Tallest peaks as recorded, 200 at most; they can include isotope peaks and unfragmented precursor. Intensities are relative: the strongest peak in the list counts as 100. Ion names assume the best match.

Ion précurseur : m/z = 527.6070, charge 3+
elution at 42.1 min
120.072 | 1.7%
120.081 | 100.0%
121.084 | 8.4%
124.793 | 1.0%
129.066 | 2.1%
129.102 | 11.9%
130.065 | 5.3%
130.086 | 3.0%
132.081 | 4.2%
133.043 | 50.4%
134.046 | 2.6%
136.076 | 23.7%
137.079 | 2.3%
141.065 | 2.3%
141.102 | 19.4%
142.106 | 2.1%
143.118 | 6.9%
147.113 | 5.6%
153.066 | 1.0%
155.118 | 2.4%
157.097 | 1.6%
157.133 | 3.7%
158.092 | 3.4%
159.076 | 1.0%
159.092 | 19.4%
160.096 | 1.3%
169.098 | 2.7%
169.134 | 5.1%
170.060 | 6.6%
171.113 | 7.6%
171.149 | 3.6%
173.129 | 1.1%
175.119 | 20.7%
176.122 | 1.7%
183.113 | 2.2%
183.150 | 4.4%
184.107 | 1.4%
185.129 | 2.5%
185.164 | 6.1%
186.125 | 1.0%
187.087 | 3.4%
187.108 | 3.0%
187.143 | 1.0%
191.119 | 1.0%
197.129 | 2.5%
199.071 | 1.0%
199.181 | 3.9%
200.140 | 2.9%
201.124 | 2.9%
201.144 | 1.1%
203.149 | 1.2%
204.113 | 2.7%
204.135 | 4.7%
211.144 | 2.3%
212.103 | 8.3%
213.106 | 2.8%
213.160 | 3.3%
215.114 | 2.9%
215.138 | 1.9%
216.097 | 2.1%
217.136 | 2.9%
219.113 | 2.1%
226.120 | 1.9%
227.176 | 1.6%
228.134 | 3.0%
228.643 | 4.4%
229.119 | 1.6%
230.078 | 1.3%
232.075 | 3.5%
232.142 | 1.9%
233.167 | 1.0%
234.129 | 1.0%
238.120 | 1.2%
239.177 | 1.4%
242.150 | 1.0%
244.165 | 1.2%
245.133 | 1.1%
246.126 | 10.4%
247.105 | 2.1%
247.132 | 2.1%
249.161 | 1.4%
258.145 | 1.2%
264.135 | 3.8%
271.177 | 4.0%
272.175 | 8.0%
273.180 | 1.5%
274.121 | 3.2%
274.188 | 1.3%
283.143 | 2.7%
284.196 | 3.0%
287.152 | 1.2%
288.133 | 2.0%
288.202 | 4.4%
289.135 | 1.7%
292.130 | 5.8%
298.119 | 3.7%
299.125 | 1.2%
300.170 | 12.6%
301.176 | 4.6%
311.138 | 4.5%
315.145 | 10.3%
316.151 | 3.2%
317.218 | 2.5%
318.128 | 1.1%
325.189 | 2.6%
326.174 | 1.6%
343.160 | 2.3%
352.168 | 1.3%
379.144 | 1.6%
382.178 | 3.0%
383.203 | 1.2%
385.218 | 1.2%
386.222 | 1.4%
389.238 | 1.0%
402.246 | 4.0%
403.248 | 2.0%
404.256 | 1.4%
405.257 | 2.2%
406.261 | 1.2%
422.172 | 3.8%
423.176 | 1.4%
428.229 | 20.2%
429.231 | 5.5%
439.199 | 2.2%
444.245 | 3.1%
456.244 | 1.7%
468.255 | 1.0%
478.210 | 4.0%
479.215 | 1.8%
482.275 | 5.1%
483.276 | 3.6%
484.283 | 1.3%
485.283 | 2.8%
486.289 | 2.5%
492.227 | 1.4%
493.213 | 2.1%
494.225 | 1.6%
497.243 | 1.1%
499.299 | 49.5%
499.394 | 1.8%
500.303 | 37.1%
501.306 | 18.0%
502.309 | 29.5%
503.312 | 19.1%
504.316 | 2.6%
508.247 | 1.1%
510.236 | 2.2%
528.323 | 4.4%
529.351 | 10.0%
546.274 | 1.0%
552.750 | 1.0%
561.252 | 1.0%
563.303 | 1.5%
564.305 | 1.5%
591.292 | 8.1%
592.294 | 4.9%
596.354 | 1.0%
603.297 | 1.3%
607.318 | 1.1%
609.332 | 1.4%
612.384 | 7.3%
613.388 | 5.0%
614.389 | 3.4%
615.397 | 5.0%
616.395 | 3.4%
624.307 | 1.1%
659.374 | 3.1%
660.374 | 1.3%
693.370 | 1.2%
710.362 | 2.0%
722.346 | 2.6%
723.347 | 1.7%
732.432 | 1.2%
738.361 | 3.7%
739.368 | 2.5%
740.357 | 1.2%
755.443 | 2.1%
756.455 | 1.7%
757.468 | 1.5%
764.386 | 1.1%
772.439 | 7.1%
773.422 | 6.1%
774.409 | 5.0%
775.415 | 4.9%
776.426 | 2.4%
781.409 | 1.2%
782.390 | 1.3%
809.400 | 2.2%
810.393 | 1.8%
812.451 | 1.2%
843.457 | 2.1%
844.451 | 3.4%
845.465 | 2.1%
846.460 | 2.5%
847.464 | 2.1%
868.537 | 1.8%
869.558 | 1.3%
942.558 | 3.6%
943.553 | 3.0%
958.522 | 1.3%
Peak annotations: 175.119: y1, 288.202: y2, 402.246: y3, 499.299: y4, 612.384: y5, 843.457: y7, 300.170: b2, 428.229: b3, 591.292: b4, 738.361: b5, 809.400: b6, 158.092: y1-NH3, 271.177: y2-NH3, 385.218: y3-NH3, 482.275: y4-NH3, 272.175: a2, 710.362: a5, 781.409: a6, 183.150: int LP-CO, 184.107: int PN-CO, 191.119: int FA-CO, 200.140: int NI-CO, 211.144: int LP, 212.103: int PN, 219.113: int FA, 228.134: int NI, 232.075: int AC[Carbamidomethyl], 246.126: int C[Carbamidomethyl]L-CO, 264.135: int QY-CO, 274.121: int C[Carbamidomethyl]L, 283.143: int YF-CO, 287.152: int WQ-CO, 292.130: int QY, 311.138: int YF, 315.145: int WQ, 325.189: int LPN, 379.144: int FAC[Carbamidomethyl], 382.178: int YFA, 439.199: int QYF, 478.210: int WQY, 492.227: int FAC[Carbamidomethyl]L, 510.236: int QYFA, 120.081: imm(F), 133.043: imm(C(cam)), 136.076: imm(Y), 159.092: imm(W), 121.084: imm(F) 13C, 134.046: imm(C(cam)) 13C, 137.079: imm(Y) 13C, 160.096: imm(W) 13C, 176.122: y1 13C, 213.106: int PN 13C, 247.132: int C[Carbamidomethyl]L-CO 13C, 273.180: a2 13C, 301.176: b2 13C, 316.151: int WQ 13C, 403.248: y3 13C, 429.231: b3 13C, 479.215: int WQY 13C, 592.294: b4 13C, 613.388: y5 13C, 614.389: y5 13C2, 739.368: b5 13C
Likeliest peptide: IWQYFAC[Carbamidomethyl]LPNIR
Confidence: 0.99
Competing matches: -
PTMs: carbamidomethylation on C7
Precursor mass error: +1.4 ppm
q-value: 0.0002
Measured neutral mass: 1579.799 Da
Order not fixed by the main ion series: I1-W2

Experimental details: Protease: trypsin. Note that the data were acquired on Q Exactive HF with HCD fragmentation.